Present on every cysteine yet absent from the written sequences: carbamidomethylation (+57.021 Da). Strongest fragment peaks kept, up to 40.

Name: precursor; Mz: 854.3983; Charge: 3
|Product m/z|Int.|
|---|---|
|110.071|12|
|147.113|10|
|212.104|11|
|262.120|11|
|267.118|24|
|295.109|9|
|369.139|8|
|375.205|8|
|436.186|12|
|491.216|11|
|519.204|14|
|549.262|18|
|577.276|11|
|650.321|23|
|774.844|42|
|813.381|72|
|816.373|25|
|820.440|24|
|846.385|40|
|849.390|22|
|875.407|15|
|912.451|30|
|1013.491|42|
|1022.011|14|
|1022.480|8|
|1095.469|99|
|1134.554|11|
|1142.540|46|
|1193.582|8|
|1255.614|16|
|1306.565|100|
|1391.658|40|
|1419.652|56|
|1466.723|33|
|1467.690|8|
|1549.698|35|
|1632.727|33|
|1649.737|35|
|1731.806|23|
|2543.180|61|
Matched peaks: 110.071 [imm H], 147.113 [y1], 212.104 [internal PN], 267.118 [a2], 295.109 [b2], 436.186 [y3], 519.204 [b4], 549.262 [y4], 577.276 [internal PLHND], 650.321 [y5], 774.844 [b13²⁺], 813.381 [y6], 816.373 [b14-H2O²⁺], 912.451 [y7], 1013.491 [y8], 1022.011 [y17²⁺], 1095.469 [b9], 1142.540 [y9], 1255.614 [y10], 1306.565 [b11], 1391.658 [a12], 1419.652 [b12], 1466.723 [y12], 1632.727 [b14-NH3], 1649.737 [b14], 1731.806 [b15-NH3]
Peptide call: MYSHPLHNDPNLETVYTLCEK
Posterior probability: 99%
Theoretical neutral mass: 2560.1726 Da
Matched intensity: 76%
Cleavages seen: 12 of 20
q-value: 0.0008
Source protein: Exosome RNA helicase MTR4 (MTREX, P42285)
Position in protein: 804-824
Order not shown by the fragments: M1-Y2, S3-H4, P5-D9, P10-N11, C19-E20

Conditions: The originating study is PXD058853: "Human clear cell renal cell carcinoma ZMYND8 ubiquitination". Material from Homo sapiens was analysed. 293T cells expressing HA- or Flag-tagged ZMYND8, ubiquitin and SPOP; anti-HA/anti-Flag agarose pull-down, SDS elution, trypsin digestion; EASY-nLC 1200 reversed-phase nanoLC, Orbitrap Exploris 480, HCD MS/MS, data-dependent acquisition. Experimental condition: strain: HEK293T; material: cell lysate immunoprecipitate; genotype: overexpression of tagged ZMYND8, ubiquitin and SPOP. The digest was prepared with trypsin. Processing: isotope clusters collapsed and converted to charge 1; other peaks left as measured.